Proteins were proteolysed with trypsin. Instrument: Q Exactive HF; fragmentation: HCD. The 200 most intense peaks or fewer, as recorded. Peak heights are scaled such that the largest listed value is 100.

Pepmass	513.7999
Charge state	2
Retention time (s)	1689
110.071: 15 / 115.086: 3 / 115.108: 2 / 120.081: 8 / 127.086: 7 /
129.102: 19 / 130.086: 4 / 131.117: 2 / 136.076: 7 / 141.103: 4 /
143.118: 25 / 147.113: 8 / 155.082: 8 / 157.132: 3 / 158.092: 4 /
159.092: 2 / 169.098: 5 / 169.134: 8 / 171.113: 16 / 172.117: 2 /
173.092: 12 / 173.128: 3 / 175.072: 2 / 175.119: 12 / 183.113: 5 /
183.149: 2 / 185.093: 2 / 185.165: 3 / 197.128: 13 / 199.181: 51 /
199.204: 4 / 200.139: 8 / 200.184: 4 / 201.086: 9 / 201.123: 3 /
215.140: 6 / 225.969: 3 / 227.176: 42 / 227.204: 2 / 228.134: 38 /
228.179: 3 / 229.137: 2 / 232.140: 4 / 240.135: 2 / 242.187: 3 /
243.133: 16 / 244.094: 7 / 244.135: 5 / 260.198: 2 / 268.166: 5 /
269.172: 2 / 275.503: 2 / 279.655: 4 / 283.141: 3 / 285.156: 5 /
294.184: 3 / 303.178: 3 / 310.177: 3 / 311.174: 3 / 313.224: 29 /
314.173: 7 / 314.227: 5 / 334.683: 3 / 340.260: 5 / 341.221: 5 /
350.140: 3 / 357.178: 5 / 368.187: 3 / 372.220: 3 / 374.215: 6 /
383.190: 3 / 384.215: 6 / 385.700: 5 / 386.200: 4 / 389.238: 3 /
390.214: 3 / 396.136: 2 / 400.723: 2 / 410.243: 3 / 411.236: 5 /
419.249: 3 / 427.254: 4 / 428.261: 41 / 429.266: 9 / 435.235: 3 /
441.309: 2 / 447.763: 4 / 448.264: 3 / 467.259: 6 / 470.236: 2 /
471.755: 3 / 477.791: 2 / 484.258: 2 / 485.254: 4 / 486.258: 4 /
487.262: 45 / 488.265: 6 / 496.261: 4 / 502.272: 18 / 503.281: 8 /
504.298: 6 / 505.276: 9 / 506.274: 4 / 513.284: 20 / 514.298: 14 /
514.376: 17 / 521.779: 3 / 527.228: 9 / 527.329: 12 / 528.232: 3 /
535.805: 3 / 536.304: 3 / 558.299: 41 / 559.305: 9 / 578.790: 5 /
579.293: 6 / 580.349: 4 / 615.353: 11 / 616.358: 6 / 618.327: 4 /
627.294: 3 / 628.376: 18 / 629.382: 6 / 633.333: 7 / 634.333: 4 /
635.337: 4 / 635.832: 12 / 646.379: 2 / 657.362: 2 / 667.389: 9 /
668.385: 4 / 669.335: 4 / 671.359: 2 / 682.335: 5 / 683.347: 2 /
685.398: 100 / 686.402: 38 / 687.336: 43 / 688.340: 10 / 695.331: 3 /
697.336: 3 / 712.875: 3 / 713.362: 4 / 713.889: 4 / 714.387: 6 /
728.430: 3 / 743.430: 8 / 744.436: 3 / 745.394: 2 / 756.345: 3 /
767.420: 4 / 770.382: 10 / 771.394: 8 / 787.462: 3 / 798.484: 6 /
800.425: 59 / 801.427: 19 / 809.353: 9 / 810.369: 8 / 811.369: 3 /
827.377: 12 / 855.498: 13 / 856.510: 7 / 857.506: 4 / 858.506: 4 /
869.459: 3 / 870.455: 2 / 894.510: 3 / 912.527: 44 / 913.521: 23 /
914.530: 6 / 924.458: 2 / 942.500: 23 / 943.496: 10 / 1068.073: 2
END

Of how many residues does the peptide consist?
A total of 10 residues.

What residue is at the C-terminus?
The residue is arginine (R).

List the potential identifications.
LLLEAPASGR
Posterior probability: 99%

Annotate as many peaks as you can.
175.119 y1 | 232.140 y2 | 487.262 y5 | 558.299 y6 | 279.655 y6++ | 687.336 y7 | 800.425 y8 | 227.176 b2 | 340.260 b3 | 158.092 y1-NH3 | 470.236 y5-NH3 | 669.335 y7-H2O | 199.181 a2 | 240.135 internal APA | 314.173 internal LEA | 427.254 internal LLEA | 200.184 a2 iso1 | 228.179 b2 iso1 | 488.265 y5 iso1 | 559.305 y6 iso1 | 688.340 y7 iso1 | 801.427 y8 iso1